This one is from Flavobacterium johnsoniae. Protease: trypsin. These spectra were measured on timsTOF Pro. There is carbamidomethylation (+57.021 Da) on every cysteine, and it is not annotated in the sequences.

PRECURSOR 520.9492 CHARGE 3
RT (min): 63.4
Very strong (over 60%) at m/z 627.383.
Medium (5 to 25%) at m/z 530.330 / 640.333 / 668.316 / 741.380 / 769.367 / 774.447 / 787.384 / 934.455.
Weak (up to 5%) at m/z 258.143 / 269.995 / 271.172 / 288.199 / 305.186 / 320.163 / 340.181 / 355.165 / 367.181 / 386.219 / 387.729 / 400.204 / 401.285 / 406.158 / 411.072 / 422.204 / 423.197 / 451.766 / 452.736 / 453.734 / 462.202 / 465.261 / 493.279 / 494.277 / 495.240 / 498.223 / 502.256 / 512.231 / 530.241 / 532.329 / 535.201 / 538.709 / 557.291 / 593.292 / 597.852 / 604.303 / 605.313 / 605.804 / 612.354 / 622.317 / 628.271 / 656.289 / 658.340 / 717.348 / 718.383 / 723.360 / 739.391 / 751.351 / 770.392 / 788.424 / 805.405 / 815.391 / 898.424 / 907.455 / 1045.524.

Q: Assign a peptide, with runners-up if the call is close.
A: EKLGTQ[Deamidated]EFPEILR - 95%

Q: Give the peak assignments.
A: 258.143 b_2; 271.172 y_2-NH3; 288.199 y_2; 305.186 y_5-H2O(2+); 387.729 y_6(2+); 401.285 y_3; 406.158 int. Q[Deamidated]EF; 530.330 y_4; 627.383 y_5; 640.333 b_6-H2O; 658.340 b_6; 769.367 b_7-H2O; 774.447 y_6; 787.384 b_7; 934.455 b_8

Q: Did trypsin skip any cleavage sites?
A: n = 1; after K2.

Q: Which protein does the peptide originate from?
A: TonB-dependent receptor (BKM63_04855, A0A1J7BY14), residues 138 to 150; it is shared, with other genes numbering 1.

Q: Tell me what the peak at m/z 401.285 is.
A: The peak at m/z 401.285 is y_3: the last 3 residues (ILR), charge 1+.